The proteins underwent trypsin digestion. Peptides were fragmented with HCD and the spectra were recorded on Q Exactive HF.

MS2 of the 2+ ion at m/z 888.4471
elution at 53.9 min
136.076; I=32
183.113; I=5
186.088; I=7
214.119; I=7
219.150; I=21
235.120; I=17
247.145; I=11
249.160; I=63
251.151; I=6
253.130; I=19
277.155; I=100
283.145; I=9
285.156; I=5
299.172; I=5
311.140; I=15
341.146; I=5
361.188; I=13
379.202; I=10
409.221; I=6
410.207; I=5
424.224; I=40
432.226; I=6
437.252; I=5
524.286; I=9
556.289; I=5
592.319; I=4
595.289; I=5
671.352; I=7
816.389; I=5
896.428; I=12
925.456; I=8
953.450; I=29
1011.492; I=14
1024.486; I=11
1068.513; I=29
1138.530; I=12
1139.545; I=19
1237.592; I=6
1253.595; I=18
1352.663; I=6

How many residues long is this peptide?
A total of 16 residues.

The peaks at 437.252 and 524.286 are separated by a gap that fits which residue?
Delta = 87.034; match: serine (S) (residue mass 87.032).

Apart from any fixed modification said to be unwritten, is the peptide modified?
No modifications to list.

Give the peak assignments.
253.130 y2, 437.252 y4, 524.286 y5, 671.352 y6, 1011.492 y9, 1068.513 y10, 1139.545 y11, 1253.595 y12, 1352.663 y13, 277.155 b2, 424.224 b3, 235.120 y2-18, 896.428 y8-18, 249.160 a2, 186.088 internal-NA, 214.119 internal-VN, 219.150 internal-FV-28, 247.145 internal-FV, 251.151 internal-LH, 283.145 internal-YF-28, 285.156 internal-VNA, 311.140 internal-YF, 341.146 internal-PNE, 361.188 internal-FVN, 409.221 internal-SALH, 410.207 internal-YFV, 432.226 internal-FVNA, 136.076 immonium Y

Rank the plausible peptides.
IYFVNAGPNEFSALHP
Confidence: confident, 99%